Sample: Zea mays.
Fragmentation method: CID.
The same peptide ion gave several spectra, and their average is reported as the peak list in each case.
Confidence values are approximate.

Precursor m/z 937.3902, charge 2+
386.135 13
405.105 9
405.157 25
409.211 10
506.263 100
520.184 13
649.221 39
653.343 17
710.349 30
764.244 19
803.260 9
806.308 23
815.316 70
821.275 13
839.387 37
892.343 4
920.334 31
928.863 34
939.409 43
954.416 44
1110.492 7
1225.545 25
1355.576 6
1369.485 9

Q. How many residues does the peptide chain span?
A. 16 residues in total.

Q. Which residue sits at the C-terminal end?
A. Residue: arginine (R).

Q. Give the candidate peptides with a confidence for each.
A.
  MIC(cam)DEN(deam)GVDEGFPYAR (secure, 99%)

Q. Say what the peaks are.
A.
409.21	y3
506.26	y4
653.34	y5
710.35	y6
839.39	y7
954.42	y8
1110.49	y10
1225.55	y11
815.32	y14++
405.16	b3
520.18	b4
649.22	b5
764.24	b6
821.28	b7
920.33	b8
806.31	y14-H2O++
803.26	b7-H2O
892.34	a8
928.86	parent-NH3++
405.11	internal-C(cam)DE

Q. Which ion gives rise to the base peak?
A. The annotation at m/z 506.263 is y4, which stands for the last 4 residues (PYAR), charge 1+.

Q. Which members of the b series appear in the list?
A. b3, b4, b5, b6, b7 and b8.

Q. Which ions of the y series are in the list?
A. y3, y4, y5, y6, y7, y8, y10, y11 and y14.

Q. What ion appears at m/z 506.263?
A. The m/z 506.263 peak is y4, meaning the last 4 residues (PYAR), charge 1+.